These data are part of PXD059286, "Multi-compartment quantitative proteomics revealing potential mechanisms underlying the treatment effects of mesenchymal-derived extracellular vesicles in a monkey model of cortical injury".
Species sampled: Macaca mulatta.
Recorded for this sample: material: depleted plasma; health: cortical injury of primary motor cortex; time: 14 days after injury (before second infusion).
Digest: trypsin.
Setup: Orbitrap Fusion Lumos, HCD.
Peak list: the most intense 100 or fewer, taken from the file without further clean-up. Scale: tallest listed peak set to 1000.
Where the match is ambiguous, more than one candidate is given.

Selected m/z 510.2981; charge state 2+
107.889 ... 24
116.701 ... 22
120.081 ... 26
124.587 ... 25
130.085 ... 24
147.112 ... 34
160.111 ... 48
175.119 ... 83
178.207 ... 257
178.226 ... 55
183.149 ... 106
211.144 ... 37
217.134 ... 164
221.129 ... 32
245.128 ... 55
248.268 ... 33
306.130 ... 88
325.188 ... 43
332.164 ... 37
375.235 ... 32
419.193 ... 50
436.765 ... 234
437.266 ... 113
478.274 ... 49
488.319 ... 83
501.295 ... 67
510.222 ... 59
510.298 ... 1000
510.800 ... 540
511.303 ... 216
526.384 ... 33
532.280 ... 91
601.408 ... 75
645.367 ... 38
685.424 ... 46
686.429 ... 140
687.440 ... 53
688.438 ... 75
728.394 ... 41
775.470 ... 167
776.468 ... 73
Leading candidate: APYSLLVTR, secure, 98%
Molecular formula: C47H78N12O13
Monoisotopic mass: 1018.5811 Da
Precursor mass error: +0.5 ppm
Intensity explained: 53%
Cleavages seen: 5 of 8
From protein: Aconitate hydratase, mitochondrial (ACO2, A0A1D5RC78)
Organism: Macaca mulatta
Measured neutral mass: 1018.582 Da
Order taken from the database: A1-Y3, V7-T8
Assignments: y1 at 175.119; y3 at 375.235; y4 at 488.319; y5 at 601.408; y6 at 688.438; b3 at 332.164; b4 at 419.193; b5 at 532.280; b6 at 645.367; precursor-18^2 at 501.295; precursor^2 at 510.298; precursor^2 M+1 at 510.800; precursor^2 M+2 at 511.303